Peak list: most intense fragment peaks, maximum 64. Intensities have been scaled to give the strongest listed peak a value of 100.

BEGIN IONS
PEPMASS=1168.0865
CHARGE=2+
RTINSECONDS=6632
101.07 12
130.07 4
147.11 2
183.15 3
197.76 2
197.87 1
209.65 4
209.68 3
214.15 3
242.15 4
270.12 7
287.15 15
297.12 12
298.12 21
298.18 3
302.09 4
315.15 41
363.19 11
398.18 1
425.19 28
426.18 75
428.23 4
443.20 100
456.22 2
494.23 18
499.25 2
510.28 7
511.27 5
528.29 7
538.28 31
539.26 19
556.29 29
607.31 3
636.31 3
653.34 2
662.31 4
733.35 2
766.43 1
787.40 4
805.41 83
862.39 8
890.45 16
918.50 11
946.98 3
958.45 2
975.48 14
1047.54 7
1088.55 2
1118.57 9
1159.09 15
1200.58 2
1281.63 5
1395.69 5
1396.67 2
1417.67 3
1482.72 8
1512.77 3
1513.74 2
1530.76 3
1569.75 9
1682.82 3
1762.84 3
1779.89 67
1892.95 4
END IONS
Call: QWQIPLSSNYAEIPTIMSEK 0.99
Modifications: none | Molecular formula: C105H163N25O33S | Calculated mass: 2334.1566 Da | Mass error: +0.8 ppm | Matched intensity: 89% | Bonds covered: 16 of 19 | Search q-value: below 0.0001 | Organism: Liquorilactobacillus hordei | Precursor neutral mass: 2334.158 Da
Ions assigned:
101.07,a1
147.11,y1
214.15,internal-QI-CO
242.15,internal-QI
287.15,a2
298.12,b2-NH3
298.18,internal-PLS
315.15,b2
363.19,y3
425.19,b3-H2O
426.18,b3-NH3
428.23,internal-WQI
443.20,b3
494.23,y4
499.25,internal-PLSSN
528.29,a4
538.28,b4-H2O
539.26,b4-NH3
556.29,b4
607.31,y5
636.31,b5-NH3
653.34,b5
662.31,internal-PLSSNY
733.35,y13-NH3²⁺
766.43,b6
787.40,y7-H2O
805.41,y7
890.45,y16²⁺
918.50,y8
946.98,y17²⁺
1047.54,y9
1118.57,y10
1159.09,precursor-H2O²⁺
1200.58,b10-NH3
1281.63,y11
1395.69,y12
1417.67,b12
1482.72,y13
1513.74,b13-NH3
1530.76,b13
1569.75,y14
1682.82,y15
1762.84,y16-NH3
1779.89,y16
1892.95,y17

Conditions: Experimental condition: organism: Liquorilactobacillus hordei; strain: TMW 1.1822; material: whole culture cells; treatment: none (single culture); time: 10 hour; medium: water kefir medium. Digestion: trypsin. Peptides were fragmented with HCD and the spectra were recorded on Q Exactive HF.